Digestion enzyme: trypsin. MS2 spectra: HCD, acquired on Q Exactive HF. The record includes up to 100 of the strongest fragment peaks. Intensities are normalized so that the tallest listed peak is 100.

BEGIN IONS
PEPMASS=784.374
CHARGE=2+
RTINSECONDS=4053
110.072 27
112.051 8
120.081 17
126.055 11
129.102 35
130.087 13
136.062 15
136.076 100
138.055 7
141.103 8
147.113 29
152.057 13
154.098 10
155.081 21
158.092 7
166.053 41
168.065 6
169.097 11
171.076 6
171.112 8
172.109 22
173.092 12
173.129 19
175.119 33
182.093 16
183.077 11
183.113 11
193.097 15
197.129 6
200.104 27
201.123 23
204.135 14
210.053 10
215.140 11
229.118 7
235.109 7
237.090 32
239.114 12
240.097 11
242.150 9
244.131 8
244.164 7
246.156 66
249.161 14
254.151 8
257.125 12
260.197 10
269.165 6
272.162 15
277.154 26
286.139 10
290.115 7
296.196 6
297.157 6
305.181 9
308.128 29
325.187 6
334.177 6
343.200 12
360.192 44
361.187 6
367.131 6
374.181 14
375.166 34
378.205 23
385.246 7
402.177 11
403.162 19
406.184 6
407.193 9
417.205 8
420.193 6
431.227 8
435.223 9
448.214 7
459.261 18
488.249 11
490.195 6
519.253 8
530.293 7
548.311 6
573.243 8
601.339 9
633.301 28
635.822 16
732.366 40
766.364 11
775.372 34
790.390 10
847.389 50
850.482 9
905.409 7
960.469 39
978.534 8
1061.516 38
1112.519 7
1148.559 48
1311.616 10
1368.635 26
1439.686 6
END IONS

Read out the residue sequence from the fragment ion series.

With a charge of 2+, the precursor at m/z 784.374 amounts to 1566.733 Da as a neutral molecule.

We read the y series from the C-terminus, starting from water plus a proton (19.018):
y1 175.119: +156.101 = R
y2 246.156: +71.037 = A
y3 361.187: +115.031 = D
y4 448.214: +87.027 = S
y5 519.253: +71.039 = A
y6 633.301: +114.048 = N
y7 732.366: +99.065 = V
y8 847.389: +115.023 = D
y9 960.469: +113.080 = L/I
y10 1061.516: +101.047 = T
y11 1148.559: +87.043 = S
y12 1311.616: +163.057 = Y
y13 1368.635: +57.019 = G
y14 1439.686: +71.051 = A
From the final y ion to the whole peptide (MH+): 128.05 = Q

We read the b series from the N-terminus, starting from a proton (1.007):
b2 200.104: +199.097 = a gap that fits A + Q (order open)
b3 257.125: +57.021 = G
b4 420.193: +163.068 = Y

Answer: the peptide is QAGYSTIDVNASDAR, with calculated mass 1566.727 Da. Telling L from I takes more than these masses.

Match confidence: 99%
Peak assignments: 175.12 is y1 | 246.16 is y2 | 361.19 is y3 | 448.21 is y4 | 519.25 is y5 | 633.30 is y6 | 732.37 is y7 | 847.39 is y8 | 960.47 is y9 | 1061.52 is y10 | 1148.56 is y11 | 1311.62 is y12 | 1368.64 is y13 | 1439.69 is y14 | 200.10 is b2 | 257.13 is b3 | 420.19 is b4 | 158.09 is y1-NH3 | 182.09 is b2-H2O | 183.08 is b2-NH3 | 239.11 is b3-H2O | 240.10 is b3-NH3 | 402.18 is b4-H2O | 403.16 is b4-NH3 | 490.20 is b5-NH3 | 172.11 is a2 | 775.37 is p-H2O^2 | 197.13 is int(TI-H2O) | 201.12 is int(ID-CO) | 215.14 is int(TI) | 229.12 is int(ID) | 136.08 is Y immonium